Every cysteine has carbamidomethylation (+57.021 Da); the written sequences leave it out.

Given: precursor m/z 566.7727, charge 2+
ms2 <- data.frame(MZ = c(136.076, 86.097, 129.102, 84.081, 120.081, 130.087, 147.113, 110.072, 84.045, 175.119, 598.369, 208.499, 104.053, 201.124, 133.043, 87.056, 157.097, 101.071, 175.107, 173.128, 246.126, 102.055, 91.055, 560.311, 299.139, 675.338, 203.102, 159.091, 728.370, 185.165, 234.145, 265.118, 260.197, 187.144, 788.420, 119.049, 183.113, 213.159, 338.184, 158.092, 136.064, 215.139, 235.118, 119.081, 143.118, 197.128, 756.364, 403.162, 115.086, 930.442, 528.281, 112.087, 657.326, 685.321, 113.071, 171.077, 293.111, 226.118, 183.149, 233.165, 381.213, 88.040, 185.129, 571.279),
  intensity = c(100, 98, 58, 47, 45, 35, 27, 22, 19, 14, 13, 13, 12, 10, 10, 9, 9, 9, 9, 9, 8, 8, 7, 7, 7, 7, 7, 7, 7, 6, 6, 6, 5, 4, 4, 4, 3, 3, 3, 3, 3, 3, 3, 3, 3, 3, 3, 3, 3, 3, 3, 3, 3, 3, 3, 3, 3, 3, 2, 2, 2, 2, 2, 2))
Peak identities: {"y1 +K": 147.11, "y2 +S": 234.15, "y3 +F": 381.21, "y4 +F": 528.28, "y5 +E": 657.33, "y7 +CL": 930.44, "b2 +TT": 203.10, "y1-H2O": 129.10, "y1-NH3": 130.09, "a2": 175.11, "CLE internal": 403.16, "immonium E-H2O": 84.05, "immonium K-NH3": 84.08, "immonium L/I": 86.10, "immonium E": 102.06, "immonium F": 120.08, "immonium C(cam)": 133.04}
Proposed peptide: TTCLEFFSK - 0.99
Mods: only the fixed ones | Theoretical neutral mass: 1131.5270 Da | Mass error: +3.4 ppm | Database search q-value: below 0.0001 | Precursor neutral mass: 1131.531 Da

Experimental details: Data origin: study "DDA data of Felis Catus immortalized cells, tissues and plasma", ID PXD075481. Taxon: Felis catus. Sample conditions: material: brain tissue; health: healthy. The enzyme used for digestion was trypsin. Acquisition details: instrument Q Exactive HF, fragmentation HCD.